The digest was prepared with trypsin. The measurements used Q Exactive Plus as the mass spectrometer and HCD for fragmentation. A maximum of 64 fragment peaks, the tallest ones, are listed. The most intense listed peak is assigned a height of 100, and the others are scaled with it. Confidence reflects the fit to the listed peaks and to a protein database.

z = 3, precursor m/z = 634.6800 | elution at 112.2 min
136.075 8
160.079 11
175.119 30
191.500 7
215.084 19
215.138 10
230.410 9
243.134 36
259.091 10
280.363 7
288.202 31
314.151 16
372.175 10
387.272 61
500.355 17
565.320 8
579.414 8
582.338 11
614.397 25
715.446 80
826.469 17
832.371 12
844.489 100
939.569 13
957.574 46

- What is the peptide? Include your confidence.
  MTVLEEELLETNLVIR
Confidence in the match: 99%
Next best: nothing close

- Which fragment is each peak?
  175.119	y1
215.084	b2-H2O
215.138	int. LE-CO
243.134	int. LE
259.091	int. EE
288.202	y2
314.151	b3-H2O
372.175	int. LEE
387.272	y3
500.355	y4
614.397	y5
715.446	y6
826.469	y7-H2O
832.371	b7
844.489	y7
939.569	y8-H2O
957.574	y8

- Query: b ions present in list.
  b7.